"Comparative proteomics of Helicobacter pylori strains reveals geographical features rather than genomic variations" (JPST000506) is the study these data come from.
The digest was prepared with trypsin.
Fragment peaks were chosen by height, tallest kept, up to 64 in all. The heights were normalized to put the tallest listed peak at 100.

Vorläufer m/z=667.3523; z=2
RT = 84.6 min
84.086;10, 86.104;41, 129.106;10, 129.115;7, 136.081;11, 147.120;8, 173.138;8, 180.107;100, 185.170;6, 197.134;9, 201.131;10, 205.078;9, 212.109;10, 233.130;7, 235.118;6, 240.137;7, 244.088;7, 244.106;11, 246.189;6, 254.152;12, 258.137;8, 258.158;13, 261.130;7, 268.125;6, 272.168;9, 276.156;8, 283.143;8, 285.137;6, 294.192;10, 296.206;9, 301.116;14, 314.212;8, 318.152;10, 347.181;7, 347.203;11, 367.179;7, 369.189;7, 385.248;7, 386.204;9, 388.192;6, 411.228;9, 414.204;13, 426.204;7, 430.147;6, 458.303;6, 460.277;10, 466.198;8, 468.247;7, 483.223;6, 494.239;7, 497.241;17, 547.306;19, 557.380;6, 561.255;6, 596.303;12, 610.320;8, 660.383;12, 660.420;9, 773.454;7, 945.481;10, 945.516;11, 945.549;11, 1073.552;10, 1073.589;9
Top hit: LM(ox)GAGDIISLAEK
P(correct): 0.99
Close rivals: n/a
Modified residues: oxidation on M2
Matched intensity: 25%
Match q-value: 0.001
Observed mass: 1332.690 Da
Residues whose order the peaks leave open: L1-M2, G5-D6, E12-K13
Fragment matches: 547.306 is y5; 497.241 is b6-CH4SO; 254.152 is b3-CH4SO; 660.383 is y6; 347.203 is y3; 945.516 is y9; 129.106 is y1-H2O; 318.152 is b3; 460.277 is y4; 1073.589 is y11; 258.137 is y2-H2O; 276.156 is y2; 610.320 is b7-CH4SO; 233.130 is a2; 261.130 is b2; 773.454 is y7; 561.255 is b6